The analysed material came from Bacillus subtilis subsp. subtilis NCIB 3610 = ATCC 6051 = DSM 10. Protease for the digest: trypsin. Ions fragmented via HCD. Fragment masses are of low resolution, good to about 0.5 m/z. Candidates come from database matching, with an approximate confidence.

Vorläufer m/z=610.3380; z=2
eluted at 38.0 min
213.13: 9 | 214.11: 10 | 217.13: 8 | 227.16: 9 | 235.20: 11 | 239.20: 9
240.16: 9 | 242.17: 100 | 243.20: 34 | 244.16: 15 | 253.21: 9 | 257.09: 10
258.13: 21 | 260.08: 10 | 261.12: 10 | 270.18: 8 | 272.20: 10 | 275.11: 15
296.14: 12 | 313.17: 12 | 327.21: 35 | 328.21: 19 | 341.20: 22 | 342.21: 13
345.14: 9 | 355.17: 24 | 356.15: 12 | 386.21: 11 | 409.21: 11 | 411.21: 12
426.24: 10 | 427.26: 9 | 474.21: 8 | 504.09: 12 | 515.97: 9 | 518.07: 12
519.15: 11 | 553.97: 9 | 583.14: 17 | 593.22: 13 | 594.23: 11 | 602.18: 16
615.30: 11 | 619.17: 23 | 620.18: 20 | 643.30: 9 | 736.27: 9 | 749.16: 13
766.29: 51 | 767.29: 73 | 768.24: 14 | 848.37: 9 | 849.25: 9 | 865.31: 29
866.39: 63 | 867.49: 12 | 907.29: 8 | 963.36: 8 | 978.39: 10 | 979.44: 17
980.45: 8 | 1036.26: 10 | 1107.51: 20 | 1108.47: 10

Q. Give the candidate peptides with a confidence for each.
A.
1. LGALVFTNEQK: near certain

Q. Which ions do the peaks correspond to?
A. 214.11 = a3; 242.17 = b3; 257.09 = y2-H2O; 258.13 = y2-NH3; 275.11 = y2; 327.21 = a4; 355.17 = b4; 386.21 = y3-H2O; 518.07 = y4; 553.97 = y10 2+; 619.17 = y5; 766.29 = y6; 848.37 = y7-NH3; 865.31 = y7; 978.39 = y8

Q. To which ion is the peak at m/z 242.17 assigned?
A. What appears at m/z 242.17 is b3, namely the first 3 residues (LGA), charge 1+.

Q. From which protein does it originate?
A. Dephospho-CoA kinase (coaE, O34932), residues 70 to 80.